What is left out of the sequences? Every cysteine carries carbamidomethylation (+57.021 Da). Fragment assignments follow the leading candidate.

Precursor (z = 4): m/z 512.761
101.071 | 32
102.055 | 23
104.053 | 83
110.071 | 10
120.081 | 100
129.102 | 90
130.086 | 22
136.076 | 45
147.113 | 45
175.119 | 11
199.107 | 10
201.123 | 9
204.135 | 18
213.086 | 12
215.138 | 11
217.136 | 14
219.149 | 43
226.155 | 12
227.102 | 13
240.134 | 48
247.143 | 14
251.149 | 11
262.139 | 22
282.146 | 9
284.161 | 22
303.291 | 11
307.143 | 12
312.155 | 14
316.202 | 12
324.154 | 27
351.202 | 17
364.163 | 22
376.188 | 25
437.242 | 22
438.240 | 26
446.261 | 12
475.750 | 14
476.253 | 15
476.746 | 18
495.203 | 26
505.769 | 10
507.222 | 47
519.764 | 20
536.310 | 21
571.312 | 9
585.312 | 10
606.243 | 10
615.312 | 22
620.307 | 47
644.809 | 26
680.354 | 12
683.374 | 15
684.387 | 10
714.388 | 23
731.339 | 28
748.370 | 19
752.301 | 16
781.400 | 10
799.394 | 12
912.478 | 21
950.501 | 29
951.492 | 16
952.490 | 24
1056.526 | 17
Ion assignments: [(147.11, "y1"), (262.14, "y2"), (507.22, "y4"), (620.31, "y5"), (748.37, "y6"), (1056.53, "b9"), (585.31, "b10 2+"), (129.10, "y1-H2O"), (130.09, "y1-NH3"), (731.34, "y6-NH3"), (240.13, "b2-H2O"), (519.76, "b9-H2O 2+"), (102.06, "a1"), (101.07, "imm(Q)"), (104.05, "imm(M)"), (136.08, "imm(Y)")]
Top candidate: EKPKPTPDYLMQLMNDK
Confidence: very strong, 99%
Mods: none
Elemental formula: C90H146N22O28S2
Calculated mass: 2047.0118 Da
Share of listed intensity explained: 40%
Bond coverage: 7 of 16
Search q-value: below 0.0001
Source protein: KH domain-containing RNA-binding protein QKI (QKI, Q96PU8)
Residues: 9-25
Species: Homo sapiens
Residues the ladder does not order: E1-Y9, M14-N15
Another precursor seems to contribute: VFPPEIVEQMGCK, 3+, precursor 511.92. Ions: b2 247.14, y2 307.14, y3 364.16, y4 495.20, b6 683.37, y6 752.30

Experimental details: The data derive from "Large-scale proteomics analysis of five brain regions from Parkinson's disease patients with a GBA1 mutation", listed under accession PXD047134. Source species: Homo sapiens. Tissue lysed in 5% SDS, S-Trap digestion with trypsin, nanoUPLC C18 (T3 HSS) 150 min gradient, Q Exactive HFX, data-dependent acquisition Top20. Recorded for this sample: material: brain tissue; clinical group: control. Enzymatic digestion was performed using trypsin. Which fragmentation method? HCD.